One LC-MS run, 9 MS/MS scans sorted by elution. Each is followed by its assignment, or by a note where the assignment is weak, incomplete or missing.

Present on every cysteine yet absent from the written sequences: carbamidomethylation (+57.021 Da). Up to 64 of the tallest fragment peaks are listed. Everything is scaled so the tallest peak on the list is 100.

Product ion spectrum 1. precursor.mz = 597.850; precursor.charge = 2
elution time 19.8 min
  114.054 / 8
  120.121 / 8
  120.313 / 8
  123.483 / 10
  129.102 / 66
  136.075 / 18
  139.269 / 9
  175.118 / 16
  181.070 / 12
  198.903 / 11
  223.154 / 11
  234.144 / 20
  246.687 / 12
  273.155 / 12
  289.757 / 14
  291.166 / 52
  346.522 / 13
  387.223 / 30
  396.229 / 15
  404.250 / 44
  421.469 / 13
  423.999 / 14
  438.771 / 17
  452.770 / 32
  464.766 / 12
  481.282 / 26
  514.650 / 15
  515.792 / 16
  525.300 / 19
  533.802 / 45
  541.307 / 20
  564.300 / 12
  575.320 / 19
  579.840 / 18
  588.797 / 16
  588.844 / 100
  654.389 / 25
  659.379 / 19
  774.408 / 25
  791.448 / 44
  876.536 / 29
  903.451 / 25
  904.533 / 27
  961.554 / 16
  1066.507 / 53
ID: no reliable match

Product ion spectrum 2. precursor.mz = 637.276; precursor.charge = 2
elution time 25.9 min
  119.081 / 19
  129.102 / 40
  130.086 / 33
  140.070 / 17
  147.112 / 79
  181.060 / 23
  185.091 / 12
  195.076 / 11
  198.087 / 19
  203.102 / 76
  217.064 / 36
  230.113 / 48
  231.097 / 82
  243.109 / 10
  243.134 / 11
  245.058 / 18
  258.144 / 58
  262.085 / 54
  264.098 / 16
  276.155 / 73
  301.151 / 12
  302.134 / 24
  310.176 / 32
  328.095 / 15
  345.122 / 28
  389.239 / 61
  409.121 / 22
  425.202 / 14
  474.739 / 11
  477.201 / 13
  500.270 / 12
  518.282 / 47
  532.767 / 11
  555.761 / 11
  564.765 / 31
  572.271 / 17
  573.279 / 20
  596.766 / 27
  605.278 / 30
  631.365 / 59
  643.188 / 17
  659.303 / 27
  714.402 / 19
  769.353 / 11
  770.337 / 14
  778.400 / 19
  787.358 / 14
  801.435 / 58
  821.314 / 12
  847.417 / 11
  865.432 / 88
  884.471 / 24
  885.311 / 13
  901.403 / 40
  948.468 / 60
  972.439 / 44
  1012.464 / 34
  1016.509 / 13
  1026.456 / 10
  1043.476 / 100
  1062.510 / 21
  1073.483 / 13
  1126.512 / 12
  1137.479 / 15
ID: M(ox)NMSM(diox)LEIEK [0.55]; M(ox)NM(diox)SMLEIEK [0.35]
The doubt is over which residue is modified.
Assignments for the leading candidate:
  147.112 y1 +K
  276.155 y2 +E
  389.239 y3 +I
  518.282 y4 +E
  631.365 y5 +L
  1012.464 y8 +MSM(diox)
  1126.512 y9 +N
  262.085 b2 +M(ox)N
  643.188 b5 +MSM(diox)
  885.311 b7 +LE
  129.102 y1-H2O
  130.086 y1-NH3
  258.144 y2-H2O
  500.270 y4-H2O
  198.087 b2-CH4SO
  245.058 b2-NH3
  821.314 b7-CH4SO
  605.278 prec-CH4SO++

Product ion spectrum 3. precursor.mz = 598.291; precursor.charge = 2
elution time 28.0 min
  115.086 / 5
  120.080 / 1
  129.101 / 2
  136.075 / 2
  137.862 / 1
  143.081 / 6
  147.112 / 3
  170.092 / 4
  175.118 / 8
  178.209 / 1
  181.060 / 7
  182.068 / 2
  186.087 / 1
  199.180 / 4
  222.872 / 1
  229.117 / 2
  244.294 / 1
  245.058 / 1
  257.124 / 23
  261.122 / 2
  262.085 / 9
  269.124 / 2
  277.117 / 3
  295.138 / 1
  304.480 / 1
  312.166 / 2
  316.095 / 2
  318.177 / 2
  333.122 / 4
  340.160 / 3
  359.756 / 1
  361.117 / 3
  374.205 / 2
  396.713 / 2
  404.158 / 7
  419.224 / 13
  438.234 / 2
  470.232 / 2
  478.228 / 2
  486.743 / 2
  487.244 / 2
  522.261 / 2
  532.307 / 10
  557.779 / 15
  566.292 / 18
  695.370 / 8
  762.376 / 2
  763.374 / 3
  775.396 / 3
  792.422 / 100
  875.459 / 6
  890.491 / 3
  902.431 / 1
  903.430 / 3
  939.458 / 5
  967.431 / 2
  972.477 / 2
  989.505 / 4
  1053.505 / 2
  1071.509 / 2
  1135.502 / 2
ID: AANM(ox)PYITE(me)R [0.90]
Calculated monoisotopic mass: 1194.5703 Da; Bond coverage: 8 of 9
Assignments:
  175.118 y1 +R
  318.177 y2 +E(me)
  419.224 y3 +T
  532.307 y4 +I
  695.370 y5 +Y
  792.422 y6 +P
  396.713 y6++
  939.458 y7 +M(ox)
  470.232 y7++
  1053.505 y8 +N
  143.081 b2 +AA
  257.124 b3 +N
  404.158 b4 +M(ox)
  775.396 y6-NH3
  875.459 y7-CH4SO
  438.234 y7-CH4SO++
  989.505 y8-CH4SO
  340.160 b4-CH4SO
  115.086 a2
  566.292 prec-CH4SO++
  186.087 internal AN
  261.122 internal PY
  262.085 internal NM(ox)
  333.122 internal ANM(ox)
  374.205 internal PYI
  136.075 imm(Y)

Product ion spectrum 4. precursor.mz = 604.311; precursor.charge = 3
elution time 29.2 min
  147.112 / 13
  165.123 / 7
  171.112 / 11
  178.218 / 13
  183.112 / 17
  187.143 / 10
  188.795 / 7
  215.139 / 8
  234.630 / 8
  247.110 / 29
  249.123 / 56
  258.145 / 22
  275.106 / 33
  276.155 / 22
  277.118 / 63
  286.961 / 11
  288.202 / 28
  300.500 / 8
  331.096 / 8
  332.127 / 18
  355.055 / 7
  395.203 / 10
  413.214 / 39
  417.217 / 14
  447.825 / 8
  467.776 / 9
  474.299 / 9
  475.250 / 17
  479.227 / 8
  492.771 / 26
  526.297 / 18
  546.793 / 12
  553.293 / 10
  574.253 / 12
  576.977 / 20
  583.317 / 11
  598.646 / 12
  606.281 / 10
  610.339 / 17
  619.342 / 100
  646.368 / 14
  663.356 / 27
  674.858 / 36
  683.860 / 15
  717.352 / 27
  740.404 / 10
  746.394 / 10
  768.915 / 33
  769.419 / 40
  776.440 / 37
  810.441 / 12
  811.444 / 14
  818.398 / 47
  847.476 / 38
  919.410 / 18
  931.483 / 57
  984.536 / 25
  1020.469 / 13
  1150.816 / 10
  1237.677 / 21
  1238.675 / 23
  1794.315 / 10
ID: (ac)-MTGLEPGVHAIHIHEK [0.80]
Assignments:
  147.112 y1 +K
  276.155 y2 +E
  413.214 y3 +H
  526.297 y4 +I
  663.356 y5 +H
  776.440 y6 +I
  847.476 y7 +A
  984.536 y8 +H
  492.771 y8++
  1237.677 y11 +PGV
  619.342 y11++
  683.860 y12++ +E
  740.404 y13++ +L
  768.915 y14++ +G
  275.106 b2 +(ac)-MT
  332.127 b3 +G
  574.253 b5 +LE
  258.145 y2-H2O
  395.203 y3-H2O
  610.339 y11-H2O++
  674.858 y12-H2O++
  810.441 y15-H2O++
  247.110 a2
  171.112 internal GL
  769.419 y14++ isotope
  1238.675 y11 isotope

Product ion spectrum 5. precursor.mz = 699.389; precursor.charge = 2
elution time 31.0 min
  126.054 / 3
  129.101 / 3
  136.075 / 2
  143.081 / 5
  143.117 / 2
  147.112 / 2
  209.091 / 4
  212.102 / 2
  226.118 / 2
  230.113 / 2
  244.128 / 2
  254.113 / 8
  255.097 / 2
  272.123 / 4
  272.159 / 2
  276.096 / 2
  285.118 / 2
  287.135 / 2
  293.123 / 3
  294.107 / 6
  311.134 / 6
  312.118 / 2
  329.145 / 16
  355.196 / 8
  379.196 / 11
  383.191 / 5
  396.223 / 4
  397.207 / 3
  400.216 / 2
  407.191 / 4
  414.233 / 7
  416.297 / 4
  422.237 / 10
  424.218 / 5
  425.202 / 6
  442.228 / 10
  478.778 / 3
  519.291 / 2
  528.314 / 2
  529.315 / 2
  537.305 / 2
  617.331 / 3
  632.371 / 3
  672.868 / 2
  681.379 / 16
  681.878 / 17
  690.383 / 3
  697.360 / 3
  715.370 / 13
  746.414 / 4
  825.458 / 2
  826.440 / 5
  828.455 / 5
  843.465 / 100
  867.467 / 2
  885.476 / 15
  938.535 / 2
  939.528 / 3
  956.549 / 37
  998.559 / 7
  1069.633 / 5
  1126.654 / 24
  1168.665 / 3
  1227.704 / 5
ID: (ac)-QTGILPNSELRK [0.80]
Assignments:
  147.112 y1 +K
  416.297 y3 +LR
  632.371 y5 +SE
  746.414 y6 +N
  843.465 y7 +P
  422.237 y7++
  956.549 y8 +L
  478.778 y8++
  1069.633 y9 +I
  1126.654 y10 +G
  1227.704 y11 +T
  272.123 b2 +(ac)-QT
  329.145 b3 +G
  442.228 b4 +I
  129.101 y1-H2O
  528.314 y4-NH3
  825.458 y7-H2O
  826.440 y7-NH3
  938.535 y8-H2O
  939.528 y8-NH3
  254.113 b2-H2O
  255.097 b2-NH3
  311.134 b3-H2O
  312.118 b3-NH3
  424.218 b4-H2O
  425.202 b4-NH3
  537.305 b5-H2O
  617.331 b11-H2O++
  143.081 a1
  244.128 a2
  414.233 a4
  690.383 prec-H2O++
  212.102 internal PN
  272.159 internal TGI
  697.360 internal PNSELR

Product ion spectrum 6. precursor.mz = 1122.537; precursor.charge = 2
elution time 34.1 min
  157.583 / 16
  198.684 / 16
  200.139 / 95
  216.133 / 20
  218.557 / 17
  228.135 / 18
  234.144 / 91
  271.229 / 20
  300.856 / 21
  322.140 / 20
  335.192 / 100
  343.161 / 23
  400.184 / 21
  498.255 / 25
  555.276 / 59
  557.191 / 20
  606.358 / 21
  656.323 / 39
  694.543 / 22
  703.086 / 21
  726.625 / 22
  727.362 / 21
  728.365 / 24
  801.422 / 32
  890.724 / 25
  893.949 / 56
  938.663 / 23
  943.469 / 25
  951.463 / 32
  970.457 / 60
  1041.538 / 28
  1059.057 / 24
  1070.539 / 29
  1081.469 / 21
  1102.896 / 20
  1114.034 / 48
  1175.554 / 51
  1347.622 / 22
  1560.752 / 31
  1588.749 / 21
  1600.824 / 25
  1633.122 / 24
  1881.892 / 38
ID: NIN(deam)DGEAVRVPYSTATGYTSK [0.90]; N(deam)INDGEAVRVPYSTATGYTSK [0.10]
The doubt is over which residue is modified.
Calculated monoisotopic mass: 2243.0706 Da; Bond coverage: 12 of 20
Assignments for the leading candidate:
  234.144 y2 +SK
  335.192 y3 +T
  498.255 y4 +Y
  555.276 y5 +G
  656.323 y6 +T
  727.362 y7 +A
  1175.554 y11
  1600.824 y15
  893.949 y17++ +GE
  951.463 y18++ +D
  228.135 b2 +NI
  343.161 b3 +N(deam)
  970.457 b9
  1588.749 b15
  216.133 y2-H2O
  200.139 a2
  1560.752 a15
  1114.034 prec-NH3++
  322.140 internal TGY

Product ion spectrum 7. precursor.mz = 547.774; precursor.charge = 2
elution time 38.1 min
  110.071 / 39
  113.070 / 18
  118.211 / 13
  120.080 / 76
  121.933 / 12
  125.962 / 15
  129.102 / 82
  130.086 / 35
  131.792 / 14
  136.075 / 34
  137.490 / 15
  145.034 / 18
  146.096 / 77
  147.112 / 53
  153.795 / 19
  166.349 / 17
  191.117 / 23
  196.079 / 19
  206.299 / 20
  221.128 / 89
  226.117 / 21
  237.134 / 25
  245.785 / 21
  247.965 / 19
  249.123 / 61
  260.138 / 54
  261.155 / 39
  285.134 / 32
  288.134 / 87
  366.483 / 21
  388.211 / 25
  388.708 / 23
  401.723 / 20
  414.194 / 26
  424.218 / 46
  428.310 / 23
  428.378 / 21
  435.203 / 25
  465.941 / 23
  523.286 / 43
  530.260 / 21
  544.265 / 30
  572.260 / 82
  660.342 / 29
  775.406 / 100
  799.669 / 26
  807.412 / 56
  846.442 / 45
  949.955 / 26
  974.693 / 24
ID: (+26)-FNFHVYNK [0.90]
Calculated monoisotopic mass: 1093.5345 Da; Bond coverage: 6 of 7
Assignments:
  147.112 y1 +K
  261.155 y2 +N
  424.218 y3 +Y
  523.286 y4 +V
  660.342 y5 +H
  807.412 y6 +F
  288.134 b2 +(+26)-FN
  435.203 b3 +F
  572.260 b4 +H
  129.102 y1-H2O
  130.086 y1-NH3
  146.096 a1
  260.138 a2
  544.265 a4
  237.134 internal HV
  285.134 internal FH
  110.071 imm(H)
  120.080 imm(F)
  136.075 imm(Y)

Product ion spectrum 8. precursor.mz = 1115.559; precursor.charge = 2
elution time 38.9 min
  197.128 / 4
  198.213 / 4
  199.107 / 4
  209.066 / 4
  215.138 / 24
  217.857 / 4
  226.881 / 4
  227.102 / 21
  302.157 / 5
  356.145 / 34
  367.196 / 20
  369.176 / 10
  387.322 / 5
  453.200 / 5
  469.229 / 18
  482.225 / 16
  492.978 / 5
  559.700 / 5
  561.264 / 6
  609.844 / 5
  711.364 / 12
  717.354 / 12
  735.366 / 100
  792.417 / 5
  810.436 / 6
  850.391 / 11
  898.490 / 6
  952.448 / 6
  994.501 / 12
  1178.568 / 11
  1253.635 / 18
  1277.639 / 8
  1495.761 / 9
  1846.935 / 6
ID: EIPEELGGKVNLTDPGVN(deam)GYK [0.90]
Calculated monoisotopic mass: 2229.1165 Da; Bond coverage: 8 of 20
Assignments:
  367.196 y3 +GYK
  482.225 y4 +N(deam)
  735.366 y7 +PGV
  850.391 y8 +D
  1178.568 y11 +NLT
  1277.639 y12 +V
  994.501 y19++
  469.229 b4
  1495.761 b14
  215.138 a2
  199.107 internal PE-CO
  227.102 internal PE
  356.145 internal PEE
  369.176 internal DPGV

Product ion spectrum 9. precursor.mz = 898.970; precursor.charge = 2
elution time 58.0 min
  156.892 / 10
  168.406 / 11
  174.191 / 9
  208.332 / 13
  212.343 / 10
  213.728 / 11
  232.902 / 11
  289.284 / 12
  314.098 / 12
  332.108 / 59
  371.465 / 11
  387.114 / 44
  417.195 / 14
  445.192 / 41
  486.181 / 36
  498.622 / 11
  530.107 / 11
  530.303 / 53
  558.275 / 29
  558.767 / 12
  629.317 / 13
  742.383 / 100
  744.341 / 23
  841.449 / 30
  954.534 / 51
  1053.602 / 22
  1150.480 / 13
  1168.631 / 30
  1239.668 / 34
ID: (ac)-SSDLLADVLVPDGANLR [0.90]
Calculated monoisotopic mass: 1795.9316 Da; Bond coverage: 9 of 16
Assignments:
  530.303 y5
  742.383 y7 +PD
  841.449 y8 +V
  954.534 y9 +L
  1053.602 y10 +V
  1168.631 y11 +D
  1239.668 y12 +A
  332.108 b3 +(ac)-SSD
  445.192 b4 +L
  558.275 b5 +L
  629.317 b6 +A
  744.341 b7 +D
  314.098 b3-H2O
  417.195 a4

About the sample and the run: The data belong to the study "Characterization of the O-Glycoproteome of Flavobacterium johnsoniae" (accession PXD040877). Sample origin: Flavobacterium johnsoniae UW101. Recorded for this sample: strain: UW101; extract: SDS-PAGE gel bands, trypsin digest. Enzyme: trypsin. Mass spectrometer used: Orbitrap Fusion Lumos.